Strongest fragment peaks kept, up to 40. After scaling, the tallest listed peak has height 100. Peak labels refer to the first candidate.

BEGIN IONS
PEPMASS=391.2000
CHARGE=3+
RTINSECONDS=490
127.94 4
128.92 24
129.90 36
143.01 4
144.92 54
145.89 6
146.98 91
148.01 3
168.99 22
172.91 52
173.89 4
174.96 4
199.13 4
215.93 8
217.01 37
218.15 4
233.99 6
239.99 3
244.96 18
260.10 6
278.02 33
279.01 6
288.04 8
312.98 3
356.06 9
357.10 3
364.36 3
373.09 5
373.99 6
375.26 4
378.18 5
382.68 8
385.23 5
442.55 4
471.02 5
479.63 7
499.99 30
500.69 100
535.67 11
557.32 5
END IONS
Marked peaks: [(378.18, "y6(2+)"), (500.69, "y8(2+) +DE"), (535.67, "y9(2+) +A"), (172.91, "b2 +TA"), (288.04, "b3 +D"), (260.10, "a3")]
Match: TADEQQAPRR
Confidence in the match: fairly confident
Competing matches: -
Elemental formula: C46H78N18O18; Error: +3.4 ppm; Share of listed intensity explained: 28%; Cleavages seen: 4 of 9; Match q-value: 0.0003; Residues the ladder does not order: Q5-R10

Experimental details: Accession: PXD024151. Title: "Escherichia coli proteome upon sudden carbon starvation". In terms of species, the sample is from Escherichia coli. Proteins were proteolysed with trypsin. Spectra were recorded on LTQ Orbitrap Elite using CID fragmentation. Fragments were measured at unit resolution, so match them within 0.5 m/z.